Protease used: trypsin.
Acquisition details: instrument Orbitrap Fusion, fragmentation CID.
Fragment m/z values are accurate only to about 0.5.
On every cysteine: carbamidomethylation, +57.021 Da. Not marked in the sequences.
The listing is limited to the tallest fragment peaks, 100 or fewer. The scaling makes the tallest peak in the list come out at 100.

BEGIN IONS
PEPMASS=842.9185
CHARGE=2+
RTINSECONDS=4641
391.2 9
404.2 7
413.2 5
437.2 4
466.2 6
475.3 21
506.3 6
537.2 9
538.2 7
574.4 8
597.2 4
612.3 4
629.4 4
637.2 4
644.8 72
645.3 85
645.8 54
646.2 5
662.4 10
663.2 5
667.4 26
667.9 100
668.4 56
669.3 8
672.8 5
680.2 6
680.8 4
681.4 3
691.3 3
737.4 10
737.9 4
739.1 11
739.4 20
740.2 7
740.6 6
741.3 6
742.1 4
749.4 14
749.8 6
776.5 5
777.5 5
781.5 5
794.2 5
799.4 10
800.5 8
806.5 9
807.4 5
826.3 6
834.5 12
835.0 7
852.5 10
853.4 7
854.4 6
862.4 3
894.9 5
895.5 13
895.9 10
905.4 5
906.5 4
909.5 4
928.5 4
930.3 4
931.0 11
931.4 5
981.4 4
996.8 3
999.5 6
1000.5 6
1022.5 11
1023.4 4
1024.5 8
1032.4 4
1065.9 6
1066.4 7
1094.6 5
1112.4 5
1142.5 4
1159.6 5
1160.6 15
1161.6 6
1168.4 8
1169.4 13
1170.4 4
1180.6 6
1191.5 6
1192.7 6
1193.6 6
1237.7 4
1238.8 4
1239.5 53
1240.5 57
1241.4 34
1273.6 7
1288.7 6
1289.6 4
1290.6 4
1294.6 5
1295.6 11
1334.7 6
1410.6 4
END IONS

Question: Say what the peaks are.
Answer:
391.2	y(3)
506.3	y(4)
662.4	y(6)
799.4	y(7)
928.5	y(8)
999.5	y(9)
1159.6	y(10)
413.2	b(4)
1294.6	b(12)
645.3	y(6)-17
781.5	y(7)-18
981.4	y(9)-18
1142.5	y(10)-17
668.4	b(6)-18
739.4	b(7)-18
663.2	y(6)+i
669.3	b(6)-18+i

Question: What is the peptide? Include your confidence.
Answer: LVEALCAEHGVDLMK, near certain

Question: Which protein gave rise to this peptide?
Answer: 40S ribosomal protein S12 (AB1Y20_003893, A0AB34J5X5), residues 75 to 89.